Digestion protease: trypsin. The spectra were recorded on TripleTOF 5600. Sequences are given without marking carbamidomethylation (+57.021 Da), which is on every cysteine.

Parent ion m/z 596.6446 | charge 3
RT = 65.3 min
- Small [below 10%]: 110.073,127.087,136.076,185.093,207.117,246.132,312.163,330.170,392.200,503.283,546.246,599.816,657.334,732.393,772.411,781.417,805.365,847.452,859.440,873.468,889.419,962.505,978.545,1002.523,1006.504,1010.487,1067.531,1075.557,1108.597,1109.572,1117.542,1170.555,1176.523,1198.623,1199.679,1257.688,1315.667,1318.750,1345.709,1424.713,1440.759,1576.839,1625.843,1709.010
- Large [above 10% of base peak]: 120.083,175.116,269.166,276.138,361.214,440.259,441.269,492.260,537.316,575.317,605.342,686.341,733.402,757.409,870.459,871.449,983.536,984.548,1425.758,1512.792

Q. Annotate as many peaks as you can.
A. y1 +R at 175.116, y3 +VS at 361.214, y4 +M at 492.260, y5 +I at 605.342, y6 +Q at 733.402, y7 +H at 870.459, y8 +L at 983.536, y10 +NT at 1198.623, y10++ at 599.816, y12 +LN at 1425.758, y13 +S at 1512.792, b3 +AGF at 276.138, H immonium at 110.073, F immonium at 120.083

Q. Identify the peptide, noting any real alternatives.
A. AGFSLNNTLHQIMVSR
Chance of being right: 99%

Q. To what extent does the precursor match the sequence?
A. Compared with the calculated m/z (596.6456), the error amounts to -1.6 ppm.

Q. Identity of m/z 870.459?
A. The signal at m/z 870.459 is annotated y7: the last 7 residues (HQIMVSR), charge 1+.